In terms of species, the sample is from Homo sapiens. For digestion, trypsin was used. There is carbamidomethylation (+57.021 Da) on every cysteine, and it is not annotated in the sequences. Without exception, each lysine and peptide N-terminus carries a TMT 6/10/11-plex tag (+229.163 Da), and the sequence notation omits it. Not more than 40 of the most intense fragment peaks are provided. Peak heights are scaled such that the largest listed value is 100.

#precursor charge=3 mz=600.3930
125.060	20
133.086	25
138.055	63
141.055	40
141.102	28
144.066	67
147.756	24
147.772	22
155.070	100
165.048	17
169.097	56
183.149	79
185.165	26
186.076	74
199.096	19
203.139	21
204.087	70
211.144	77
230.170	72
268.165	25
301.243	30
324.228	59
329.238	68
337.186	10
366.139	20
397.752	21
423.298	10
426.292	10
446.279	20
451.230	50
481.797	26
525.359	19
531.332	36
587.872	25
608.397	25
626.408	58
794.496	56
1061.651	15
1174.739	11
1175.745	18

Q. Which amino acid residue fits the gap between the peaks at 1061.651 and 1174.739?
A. It works out to 113.088, which fits leucine or isoleucine (L/I) (residue mass 113.084).

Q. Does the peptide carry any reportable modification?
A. No reportable modification.

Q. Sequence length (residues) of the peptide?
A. Residue count: 16.

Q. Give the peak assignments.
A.
  203.139 y2 +IA
  329.238 b1 +V
  426.292 b2 +P
  525.359 b3 +V
  626.408 b4 +T
  794.496 b6 +PA
  1061.651 b9 +PAV
  1174.739 b10 +I
  608.397 b4-H2O
  301.243 a1
  268.165 int. PAV
  324.228 int. IPI
  337.186 int. PAPA
  423.298 int. VIPI
  230.170 whole tag

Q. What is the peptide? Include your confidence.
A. VPVTPAPAVIPILVIA (confidence 99%)

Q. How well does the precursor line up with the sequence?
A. That is an error of +2.0 ppm, since the calculated m/z is 600.3918.

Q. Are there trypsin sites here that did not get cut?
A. There are none.

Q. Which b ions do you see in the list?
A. b1, b2, b3, b4, b6, b9 and b10.

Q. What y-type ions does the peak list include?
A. y2.